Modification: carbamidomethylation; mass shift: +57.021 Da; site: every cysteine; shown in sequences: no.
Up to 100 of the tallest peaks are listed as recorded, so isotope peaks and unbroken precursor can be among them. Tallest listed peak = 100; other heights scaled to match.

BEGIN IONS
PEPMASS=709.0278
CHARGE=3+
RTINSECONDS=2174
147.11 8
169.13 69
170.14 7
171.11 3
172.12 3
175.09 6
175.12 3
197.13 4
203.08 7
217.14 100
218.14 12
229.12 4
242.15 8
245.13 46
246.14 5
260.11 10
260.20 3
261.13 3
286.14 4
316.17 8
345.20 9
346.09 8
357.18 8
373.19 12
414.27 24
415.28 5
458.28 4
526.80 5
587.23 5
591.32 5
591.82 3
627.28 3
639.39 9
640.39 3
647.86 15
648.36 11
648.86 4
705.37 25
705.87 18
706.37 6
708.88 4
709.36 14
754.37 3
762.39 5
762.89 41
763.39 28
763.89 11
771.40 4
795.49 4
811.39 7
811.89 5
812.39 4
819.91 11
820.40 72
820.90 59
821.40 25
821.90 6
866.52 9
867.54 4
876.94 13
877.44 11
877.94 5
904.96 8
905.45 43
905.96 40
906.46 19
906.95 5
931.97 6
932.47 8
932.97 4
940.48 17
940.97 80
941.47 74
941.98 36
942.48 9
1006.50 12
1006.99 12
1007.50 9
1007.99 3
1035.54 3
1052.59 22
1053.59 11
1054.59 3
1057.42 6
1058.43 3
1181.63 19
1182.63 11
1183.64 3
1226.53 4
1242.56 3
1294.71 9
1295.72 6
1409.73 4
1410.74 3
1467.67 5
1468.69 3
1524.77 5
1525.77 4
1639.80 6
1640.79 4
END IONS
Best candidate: IMAGIDN[Deamidated]DIEGEARPQPGIK (confidence 0.99)
Mods: deamidation on N7
Precursor error: +4.4 ppm
Share of listed intensity explained: 86%
Backbone bonds with an ion: 16 of 19
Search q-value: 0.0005
Protein match: Energy-dependent translational throttle protein EttA (ettA, A0A6L9JRA0)
Residues: 51-70
Fragment matches: 147.11 (y1); 260.20 (y2); 414.27 (y4); 639.39 (y6); 795.49 (y7); 866.52 (y8); 1052.59 (y10); 526.80 (y10++); 1181.63 (y11); 591.32 (y11++); 1294.71 (y12); 647.86 (y12++); 1409.73 (y13); 705.37 (y13++); 1524.77 (y14); 762.89 (y14++); 1639.80 (y15); 820.40 (y15++); 876.94 (y16++); 905.45 (y17++); 940.97 (y18++); 1006.50 (y19++); 245.13 (b2); 316.17 (b3); 373.19 (b4); 754.37 (y14-NH3++); 811.39 (y15-H2O++); 931.97 (y18-H2O++); 217.14 (a2); 345.20 (a4); 171.11 (int(GI)); 175.09 (int(MA-CO)); 203.08 (int(MA)); 229.12 (int(ID)); 242.15 (int(AGI)); 260.11 (int(MAG)); 286.14 (int(GID)); 346.09 (int(DN[Deamidated]D)); 357.18 (int(AGID)); 218.14 (a2 M+1); 246.14 (b2 M+1); 415.28 (y4 M+1); 591.82 (y11++ M+1); 640.39 (y6 M+1); 648.36 (y12++ M+1); 648.86 (y12++ M+2); 705.87 (y13++ M+1); 706.37 (y13++ M+2); 763.39 (y14++ M+1); 763.89 (y14++ M+2); 811.89 (y15-H2O++ M+1); 812.39 (y15-H2O++ M+2); 820.90 (y15++ M+1); 821.40 (y15++ M+2); 821.90 (y15++ M+3); 867.54 (y8 M+1); 877.44 (y16++ M+1); 877.94 (y16++ M+2); 905.96 (y17++ M+1); 906.46 (y17++ M+2); 906.95 (y17++ M+3); 932.47 (y18-H2O++ M+1); 932.97 (y18-H2O++ M+2); 941.47 (y18++ M+1); 941.98 (y18++ M+2); 942.48 (y18++ M+3); 1006.99 (y19++ M+1); 1007.50 (y19++ M+2); 1007.99 (y19++ M+3); 1053.59 (y10 M+1); 1054.59 (y10 M+2); 1182.63 (y11 M+1); 1183.64 (y11 M+2); 1295.72 (y12 M+1); 1410.74 (y13 M+1); 1525.77 (y14 M+1); 1640.79 (y15 M+1)

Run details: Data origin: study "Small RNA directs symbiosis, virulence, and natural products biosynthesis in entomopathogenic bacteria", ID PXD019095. The material is from Photorhabdus laumondii. The proteins had been digested by trypsin. Tandem mass spectra were obtained on Q Exactive.